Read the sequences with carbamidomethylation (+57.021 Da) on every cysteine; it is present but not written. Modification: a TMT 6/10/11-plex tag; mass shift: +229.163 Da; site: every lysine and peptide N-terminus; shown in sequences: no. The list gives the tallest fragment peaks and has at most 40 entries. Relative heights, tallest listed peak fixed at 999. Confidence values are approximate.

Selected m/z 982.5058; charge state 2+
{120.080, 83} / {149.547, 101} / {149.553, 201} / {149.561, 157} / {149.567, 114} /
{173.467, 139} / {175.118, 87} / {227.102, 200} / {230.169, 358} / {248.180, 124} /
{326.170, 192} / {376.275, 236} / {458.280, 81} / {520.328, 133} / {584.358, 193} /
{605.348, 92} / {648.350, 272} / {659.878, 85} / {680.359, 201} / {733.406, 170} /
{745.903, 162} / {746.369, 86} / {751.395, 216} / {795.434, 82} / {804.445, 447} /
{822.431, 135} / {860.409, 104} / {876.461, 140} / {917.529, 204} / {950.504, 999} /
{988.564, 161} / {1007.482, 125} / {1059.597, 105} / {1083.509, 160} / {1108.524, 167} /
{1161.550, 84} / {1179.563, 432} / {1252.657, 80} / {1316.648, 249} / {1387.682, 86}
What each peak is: 175.118 = y1 | 876.461 = y7 | 1387.682 = y12 | 648.350 = b4 | 1316.648 = b10 | 584.358 = b4-CH4SO | 1252.657 = b10-CH4SO | 950.504 = p-CH4SO++ | 230.169 = intact tag
Interpretation: M[Oxidation]SLAPEVDLDSLICR [0.90]
Modifications: oxidation on M1
Calculated monoisotopic mass: 1962.9957 Da
Share of listed intensity explained: 33%
Order not shown by the fragments: M1-L3, P5-D8, L9-D10, S11-C14

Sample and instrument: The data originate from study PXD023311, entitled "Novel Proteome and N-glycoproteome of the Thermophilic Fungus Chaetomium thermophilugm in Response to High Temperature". Source organism: Thermochaetoides thermophila. Conditions of this sample: strain: CGMCC 3.17990; material: mycelium; medium: CCM medium; time: 3 days growth; temperature: 30, 50 and 55 °C mixed in one TMT set; fraction: 18. Proteins were digested with trypsin. How were the spectra acquired? On Q Exactive Plus, using HCD.